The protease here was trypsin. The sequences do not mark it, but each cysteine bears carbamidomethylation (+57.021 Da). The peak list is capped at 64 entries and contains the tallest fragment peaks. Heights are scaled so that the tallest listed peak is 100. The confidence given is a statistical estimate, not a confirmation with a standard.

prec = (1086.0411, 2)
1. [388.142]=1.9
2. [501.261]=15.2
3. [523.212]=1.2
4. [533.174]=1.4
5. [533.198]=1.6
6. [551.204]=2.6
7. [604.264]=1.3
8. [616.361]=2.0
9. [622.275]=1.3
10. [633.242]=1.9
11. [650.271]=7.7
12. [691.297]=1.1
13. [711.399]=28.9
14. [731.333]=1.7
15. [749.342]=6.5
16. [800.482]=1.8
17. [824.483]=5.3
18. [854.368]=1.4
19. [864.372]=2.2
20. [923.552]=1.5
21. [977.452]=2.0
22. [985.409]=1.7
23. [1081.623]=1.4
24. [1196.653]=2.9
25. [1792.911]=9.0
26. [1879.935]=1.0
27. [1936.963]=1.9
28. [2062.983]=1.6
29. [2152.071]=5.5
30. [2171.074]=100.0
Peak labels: y6 616.361; y8 800.482; y17 1792.911; y18 1879.935; y19 1936.963; b6 604.264; b7 691.297; b8 854.368; b9 985.409
Candidate peptides:
1) AYGSPQSYMGSEIAIDVLAAK (90%)
PTMs: none | Precursor error: +2.8 ppm | Explained intensity: 10% | Bond coverage: 9 of 20 | Observed mass: 2170.068 Da | Order taken from the database: A1-Y2, P5-Q6, G10-I13, A14-I15, D16-K21